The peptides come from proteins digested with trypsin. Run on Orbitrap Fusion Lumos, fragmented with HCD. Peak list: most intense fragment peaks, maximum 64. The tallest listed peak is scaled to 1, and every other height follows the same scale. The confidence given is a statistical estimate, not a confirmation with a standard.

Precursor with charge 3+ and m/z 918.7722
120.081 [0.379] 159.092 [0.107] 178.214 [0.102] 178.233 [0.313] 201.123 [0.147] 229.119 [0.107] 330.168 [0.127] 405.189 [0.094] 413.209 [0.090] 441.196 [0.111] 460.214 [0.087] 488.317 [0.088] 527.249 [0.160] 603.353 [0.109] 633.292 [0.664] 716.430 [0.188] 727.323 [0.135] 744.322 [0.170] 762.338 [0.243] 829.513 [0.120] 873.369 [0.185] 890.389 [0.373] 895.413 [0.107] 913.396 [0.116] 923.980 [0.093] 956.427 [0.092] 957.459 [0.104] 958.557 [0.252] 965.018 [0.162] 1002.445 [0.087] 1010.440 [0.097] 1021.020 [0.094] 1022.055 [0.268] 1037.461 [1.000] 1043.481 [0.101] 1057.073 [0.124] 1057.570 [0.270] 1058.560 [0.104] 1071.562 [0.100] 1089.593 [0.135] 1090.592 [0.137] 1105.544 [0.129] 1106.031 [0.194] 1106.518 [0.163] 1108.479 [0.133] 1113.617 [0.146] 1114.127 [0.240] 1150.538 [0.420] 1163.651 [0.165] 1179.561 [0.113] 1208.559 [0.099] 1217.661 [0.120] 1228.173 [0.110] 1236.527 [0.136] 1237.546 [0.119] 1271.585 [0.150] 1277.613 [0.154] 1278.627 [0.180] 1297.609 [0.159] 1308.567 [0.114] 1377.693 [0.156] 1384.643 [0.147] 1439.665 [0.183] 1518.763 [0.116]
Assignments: 1037.461 is y8; 633.292 is y5; 1150.538 is y9; 120.081 is immonium F; 890.389 is y7; 762.338 is y6; 873.369 is y7-NH3; 1439.665 is b14-H2O; 744.322 is y6-H2O; 527.249 is b5-H2O; 1297.609 is y10; 1271.585 is b12; 201.123 is a2; 1384.643 is y11; 330.168 is b3; 229.119 is b2; 1043.481 is b10; 956.427 is b9; 413.209 is b4-H2O
Potential peptides: {"DLTTNPQGESLDVSFLFQEPMEEK": 0.99}
Mods: none
Calculated mass: 2753.2742 Da
Bonds covered: 12 of 23